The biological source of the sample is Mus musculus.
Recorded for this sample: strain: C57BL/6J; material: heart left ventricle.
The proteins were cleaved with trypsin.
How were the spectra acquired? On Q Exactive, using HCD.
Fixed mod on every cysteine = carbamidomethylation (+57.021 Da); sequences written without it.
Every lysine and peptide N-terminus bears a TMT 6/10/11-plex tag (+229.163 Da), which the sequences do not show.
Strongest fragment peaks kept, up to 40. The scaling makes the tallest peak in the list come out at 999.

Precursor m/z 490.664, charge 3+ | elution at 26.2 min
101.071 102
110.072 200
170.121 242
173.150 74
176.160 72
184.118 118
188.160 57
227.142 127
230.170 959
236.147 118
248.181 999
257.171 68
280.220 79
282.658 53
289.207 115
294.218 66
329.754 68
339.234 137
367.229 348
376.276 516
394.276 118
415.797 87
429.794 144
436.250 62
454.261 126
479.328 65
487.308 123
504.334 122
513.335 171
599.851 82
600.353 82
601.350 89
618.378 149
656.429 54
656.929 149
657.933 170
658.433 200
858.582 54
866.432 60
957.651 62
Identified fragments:
y1	376.276
y2	513.335
y2(2+)	257.171
b1(2+)	294.218
b3(2+)	394.276
b4	858.582
b4(2+)	429.794
b5	957.651
b5(2+)	479.328
imm H	110.072
tag ion	230.170
Best match: KVTAVHK (85%); or LSKAVHK (10%)
Mods: only the fixed ones | Molecular formula: C59[13C]12H123N14[15N]3O15 | Calculated monoisotopic mass: 1468.9698 Da | Matched intensity: 36% | Bonds covered: 5 of 6 | Measured neutral mass: 1468.970 Da